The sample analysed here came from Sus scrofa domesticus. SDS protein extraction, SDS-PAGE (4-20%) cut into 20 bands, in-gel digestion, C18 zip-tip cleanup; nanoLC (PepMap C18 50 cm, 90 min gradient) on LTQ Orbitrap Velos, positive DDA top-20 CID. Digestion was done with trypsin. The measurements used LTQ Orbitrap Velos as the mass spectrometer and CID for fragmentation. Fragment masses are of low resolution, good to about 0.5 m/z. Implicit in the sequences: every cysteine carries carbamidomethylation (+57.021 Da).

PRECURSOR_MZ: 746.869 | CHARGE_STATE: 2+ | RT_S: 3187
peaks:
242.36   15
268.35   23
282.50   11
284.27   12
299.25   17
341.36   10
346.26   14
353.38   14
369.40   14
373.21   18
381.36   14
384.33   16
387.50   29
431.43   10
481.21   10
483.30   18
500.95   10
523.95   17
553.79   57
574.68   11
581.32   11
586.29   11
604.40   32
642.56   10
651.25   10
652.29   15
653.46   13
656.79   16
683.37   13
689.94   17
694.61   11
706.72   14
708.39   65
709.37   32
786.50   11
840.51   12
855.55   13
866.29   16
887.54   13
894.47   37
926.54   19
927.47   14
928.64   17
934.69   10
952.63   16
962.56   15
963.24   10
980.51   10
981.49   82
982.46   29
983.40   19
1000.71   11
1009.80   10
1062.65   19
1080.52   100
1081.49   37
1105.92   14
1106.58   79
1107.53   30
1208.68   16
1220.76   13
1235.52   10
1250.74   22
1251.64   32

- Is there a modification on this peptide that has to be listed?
  No, none to report.

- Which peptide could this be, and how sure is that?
  ATLTPGPGDYFPEK
Posterior probability: 0.99

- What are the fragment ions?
  y10 1106.58; y10 2+ 553.79; y11 2+ 604.40; y10 isotope 1107.53; b4 387.50; b3-H2O 268.35; y3 373.21; y8 952.63; b4-H2O 369.40; y7 855.55; y5 683.37